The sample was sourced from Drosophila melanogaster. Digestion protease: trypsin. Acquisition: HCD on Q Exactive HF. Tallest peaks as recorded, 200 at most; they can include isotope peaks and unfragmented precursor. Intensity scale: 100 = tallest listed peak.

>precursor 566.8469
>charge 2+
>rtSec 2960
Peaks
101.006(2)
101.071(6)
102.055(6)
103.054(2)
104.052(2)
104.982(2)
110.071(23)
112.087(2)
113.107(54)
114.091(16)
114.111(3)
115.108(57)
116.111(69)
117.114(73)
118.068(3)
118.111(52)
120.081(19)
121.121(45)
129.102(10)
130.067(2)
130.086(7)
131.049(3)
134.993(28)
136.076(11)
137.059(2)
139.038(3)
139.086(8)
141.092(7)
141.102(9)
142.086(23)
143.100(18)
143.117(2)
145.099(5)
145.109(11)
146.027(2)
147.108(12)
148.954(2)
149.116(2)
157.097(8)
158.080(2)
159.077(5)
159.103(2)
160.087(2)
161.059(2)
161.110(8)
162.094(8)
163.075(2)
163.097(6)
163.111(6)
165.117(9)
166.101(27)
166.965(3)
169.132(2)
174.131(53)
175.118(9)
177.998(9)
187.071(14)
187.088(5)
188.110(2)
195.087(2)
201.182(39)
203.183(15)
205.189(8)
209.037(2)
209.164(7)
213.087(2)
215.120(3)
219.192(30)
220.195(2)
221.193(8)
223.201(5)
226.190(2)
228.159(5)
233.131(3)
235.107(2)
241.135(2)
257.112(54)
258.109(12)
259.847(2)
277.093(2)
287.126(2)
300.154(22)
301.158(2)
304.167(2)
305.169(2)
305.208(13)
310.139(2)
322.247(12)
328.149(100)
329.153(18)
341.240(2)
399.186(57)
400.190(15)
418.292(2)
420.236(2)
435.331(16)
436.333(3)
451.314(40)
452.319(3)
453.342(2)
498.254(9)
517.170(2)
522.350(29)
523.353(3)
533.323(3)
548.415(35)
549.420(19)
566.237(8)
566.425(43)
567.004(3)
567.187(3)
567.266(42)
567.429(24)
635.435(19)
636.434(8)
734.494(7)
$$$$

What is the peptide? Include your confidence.
[+42.0106]-VDAAVLAK[+304.2054], confident

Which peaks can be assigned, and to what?
tag reporter (113.107); tag reporter (114.111); tag reporter (115.108); tag reporter (116.111); tag reporter (117.114); tag reporter (118.111); tag reporter (121.121); b1 (142.086); b2 (257.112); int. DAA (258.109); a3 (300.154); a3 iso1 (301.158); b3-H2O (310.139); b3 (328.149); b3 iso1 (329.153); b4 (399.186); b4 iso1 (400.190); y1 (451.314); y1 iso1 (452.319); b5 (498.254); y2 (522.350); y2 iso1 (523.353); y3 (635.435); y3 iso1 (636.434)

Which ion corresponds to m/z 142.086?
m/z 142.086 is identified as b1, representing the first residue (V), charge 1+.

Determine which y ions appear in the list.
y1, y2 and y3.

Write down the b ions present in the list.
b1, b2, b3, b4 and b5.